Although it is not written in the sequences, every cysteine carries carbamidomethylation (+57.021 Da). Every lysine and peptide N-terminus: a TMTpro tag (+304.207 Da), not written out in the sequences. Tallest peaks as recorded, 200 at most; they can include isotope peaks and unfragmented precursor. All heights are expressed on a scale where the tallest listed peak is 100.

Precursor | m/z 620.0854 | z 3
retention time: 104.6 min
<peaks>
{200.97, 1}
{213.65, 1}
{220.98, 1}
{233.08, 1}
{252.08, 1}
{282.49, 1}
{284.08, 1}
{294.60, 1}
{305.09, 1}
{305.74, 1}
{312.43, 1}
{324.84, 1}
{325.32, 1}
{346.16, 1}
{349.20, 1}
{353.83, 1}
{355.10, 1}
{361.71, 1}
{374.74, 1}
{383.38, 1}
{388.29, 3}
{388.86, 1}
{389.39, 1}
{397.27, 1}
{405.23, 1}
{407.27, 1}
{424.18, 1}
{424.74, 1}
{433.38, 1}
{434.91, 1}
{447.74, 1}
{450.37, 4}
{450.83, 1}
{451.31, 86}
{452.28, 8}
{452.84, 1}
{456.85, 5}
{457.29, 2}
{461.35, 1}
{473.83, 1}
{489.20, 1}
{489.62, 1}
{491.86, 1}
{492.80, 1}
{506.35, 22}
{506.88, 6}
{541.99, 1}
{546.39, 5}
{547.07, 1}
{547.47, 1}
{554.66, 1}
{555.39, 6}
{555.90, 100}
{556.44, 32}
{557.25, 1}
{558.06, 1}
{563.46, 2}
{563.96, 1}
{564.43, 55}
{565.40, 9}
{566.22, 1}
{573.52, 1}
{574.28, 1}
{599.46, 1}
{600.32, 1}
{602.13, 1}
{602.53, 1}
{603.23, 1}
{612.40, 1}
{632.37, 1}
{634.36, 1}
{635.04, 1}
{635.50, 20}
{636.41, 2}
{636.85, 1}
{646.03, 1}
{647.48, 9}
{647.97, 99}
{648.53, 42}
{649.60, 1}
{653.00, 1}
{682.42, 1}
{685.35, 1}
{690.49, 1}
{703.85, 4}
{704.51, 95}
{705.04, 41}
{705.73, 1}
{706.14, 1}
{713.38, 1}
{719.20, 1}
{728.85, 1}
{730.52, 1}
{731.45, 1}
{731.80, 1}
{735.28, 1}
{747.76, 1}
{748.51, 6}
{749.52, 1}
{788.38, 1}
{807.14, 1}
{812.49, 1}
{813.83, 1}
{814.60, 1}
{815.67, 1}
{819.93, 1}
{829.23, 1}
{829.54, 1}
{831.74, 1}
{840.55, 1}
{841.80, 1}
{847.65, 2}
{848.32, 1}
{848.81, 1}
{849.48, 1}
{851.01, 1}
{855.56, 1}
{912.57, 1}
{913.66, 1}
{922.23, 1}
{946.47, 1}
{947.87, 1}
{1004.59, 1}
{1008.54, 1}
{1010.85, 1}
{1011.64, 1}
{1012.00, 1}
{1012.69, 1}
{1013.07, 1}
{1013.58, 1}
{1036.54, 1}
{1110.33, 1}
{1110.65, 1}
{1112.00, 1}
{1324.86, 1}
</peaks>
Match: LAPVQVVVLAIK [fairly confident]
Chemical formula: C76[13C]14H158N16[15N]4O20; Mass error: +1.7 ppm; Source protein: Proline--tRNA ligase (proS, A0A291QGG4); Residues: 289-300; Measured neutral mass: 1857.234 Da; Residues the ladder does not order: L1-V6
Annotated peaks:
y1: 451.31
y1 isotope: 452.28
b6(2+): 456.85
b7(2+): 506.35
y2-H2O: 546.39
b8(2+): 555.90
y2: 564.43
y2 isotope: 565.40
y3: 635.50
y3 isotope: 636.41
b10(2+): 647.97
b11(2+): 704.51
y4: 748.51
y4 isotope: 749.52
y5: 847.65

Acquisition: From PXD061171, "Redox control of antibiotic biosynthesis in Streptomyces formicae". The sample material stems from Streptomyces formicae. Recorded for this sample: material: whole-cell biomass; medium: SFM agar; time: 5 days growth. Digestion: trypsin. Setup: Orbitrap Eclipse, CID. Fragment tolerance: 0.5 m/z.